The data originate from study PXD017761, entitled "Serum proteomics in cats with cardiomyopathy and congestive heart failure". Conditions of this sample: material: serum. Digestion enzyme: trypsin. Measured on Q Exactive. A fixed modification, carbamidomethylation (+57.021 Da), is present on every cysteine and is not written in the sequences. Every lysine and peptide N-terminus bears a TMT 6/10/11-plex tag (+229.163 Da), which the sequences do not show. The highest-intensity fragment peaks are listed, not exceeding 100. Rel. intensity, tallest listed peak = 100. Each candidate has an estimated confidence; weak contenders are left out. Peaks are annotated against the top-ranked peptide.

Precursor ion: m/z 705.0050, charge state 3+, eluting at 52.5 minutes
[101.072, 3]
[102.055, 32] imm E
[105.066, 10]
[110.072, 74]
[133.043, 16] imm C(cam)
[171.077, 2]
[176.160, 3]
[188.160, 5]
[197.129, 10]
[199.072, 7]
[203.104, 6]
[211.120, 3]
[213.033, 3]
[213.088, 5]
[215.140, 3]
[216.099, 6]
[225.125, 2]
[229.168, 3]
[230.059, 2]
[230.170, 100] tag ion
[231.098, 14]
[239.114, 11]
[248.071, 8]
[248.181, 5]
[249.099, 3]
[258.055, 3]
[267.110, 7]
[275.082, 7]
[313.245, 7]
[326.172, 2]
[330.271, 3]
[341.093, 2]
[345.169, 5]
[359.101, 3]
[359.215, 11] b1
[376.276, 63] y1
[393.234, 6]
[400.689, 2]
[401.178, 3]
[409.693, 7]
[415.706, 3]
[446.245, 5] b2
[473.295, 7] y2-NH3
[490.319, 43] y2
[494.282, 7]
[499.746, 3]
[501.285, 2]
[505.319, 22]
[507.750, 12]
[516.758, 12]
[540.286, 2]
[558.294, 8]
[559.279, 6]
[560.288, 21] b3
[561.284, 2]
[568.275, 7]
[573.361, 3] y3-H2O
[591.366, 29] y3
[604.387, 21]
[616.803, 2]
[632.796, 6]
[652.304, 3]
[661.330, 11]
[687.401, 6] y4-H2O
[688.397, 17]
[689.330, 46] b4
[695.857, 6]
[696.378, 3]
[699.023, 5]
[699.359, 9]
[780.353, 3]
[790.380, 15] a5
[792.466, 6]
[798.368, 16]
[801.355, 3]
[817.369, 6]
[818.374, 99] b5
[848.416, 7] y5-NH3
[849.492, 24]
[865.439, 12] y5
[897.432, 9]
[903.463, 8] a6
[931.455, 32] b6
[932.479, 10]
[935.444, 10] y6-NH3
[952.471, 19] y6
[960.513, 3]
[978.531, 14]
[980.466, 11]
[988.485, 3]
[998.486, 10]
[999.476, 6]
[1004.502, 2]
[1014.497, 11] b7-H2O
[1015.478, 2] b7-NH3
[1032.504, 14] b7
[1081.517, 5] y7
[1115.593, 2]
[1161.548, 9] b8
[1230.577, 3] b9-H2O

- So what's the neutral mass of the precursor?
  Using (m/z − 1.00728) × 3, the mass is 2111.993 Da.

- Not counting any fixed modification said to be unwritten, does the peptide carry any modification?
  No.

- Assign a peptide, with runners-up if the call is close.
  ESNEELTESCNTNK
P(correct): 90%

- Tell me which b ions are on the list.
  b1, b2, b3, b4, b5, b6, b7 and b8.

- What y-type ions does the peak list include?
  y1, y2, y3, y5, y6 and y7.

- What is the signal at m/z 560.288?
  You are looking at b3 at m/z 560.288, which corresponds to the first 3 residues (ESN), charge 1+.

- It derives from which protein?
  Cystatin kininogen-type domain-containing protein (KNG1, A0ABI7ZEX4), residues 331 to 344.